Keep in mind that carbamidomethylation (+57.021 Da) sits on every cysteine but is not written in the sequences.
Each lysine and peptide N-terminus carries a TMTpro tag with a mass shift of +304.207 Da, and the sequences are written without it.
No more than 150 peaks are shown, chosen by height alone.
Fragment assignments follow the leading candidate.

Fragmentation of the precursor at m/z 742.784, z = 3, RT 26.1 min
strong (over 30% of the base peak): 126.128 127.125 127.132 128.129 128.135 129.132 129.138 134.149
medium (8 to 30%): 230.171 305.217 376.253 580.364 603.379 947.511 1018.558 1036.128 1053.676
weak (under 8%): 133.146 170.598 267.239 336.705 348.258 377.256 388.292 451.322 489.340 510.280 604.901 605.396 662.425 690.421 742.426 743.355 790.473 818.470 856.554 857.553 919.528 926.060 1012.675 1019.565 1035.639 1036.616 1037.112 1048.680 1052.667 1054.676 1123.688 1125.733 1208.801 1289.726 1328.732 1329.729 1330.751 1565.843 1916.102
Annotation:
  451.322 y1
  580.364 y2
  1012.675 y3
  1208.801 y5
  604.901 y5^2
  926.060 y11^2
  376.253 b1
  489.340 b2
  603.379 b3
  690.421 b4
  818.470 b5
  947.511 b6
  1018.558 b7
  348.258 a1
  919.528 a6
  305.217 whole tag
  126.128 reporter ion
  127.125 reporter ion
  127.132 reporter ion
  128.129 reporter ion
  128.135 reporter ion
  129.132 reporter ion
  129.138 reporter ion
  133.146 reporter ion
  134.149 reporter ion
  377.256 b1 iso1
  1019.565 b7 iso1
Ranked matches:
  AINSQEAPVKEK - 99%
Modified residues: only the fixed ones | Bond coverage: 10 of 11 | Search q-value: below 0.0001 | Protein: Huntingtin-interacting protein 1-related protein (Hip1r, Q9JKY5) | Protein positions: 38-49 | Species: Mus musculus | Residues whose order the peaks leave open: P8-V9

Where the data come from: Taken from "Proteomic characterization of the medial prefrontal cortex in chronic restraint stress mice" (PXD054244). The biological material was derived from Mus musculus. Experimental condition: material: medial prefrontal cortex. The protease here was trypsin. The peptides were measured on Orbitrap Fusion Lumos.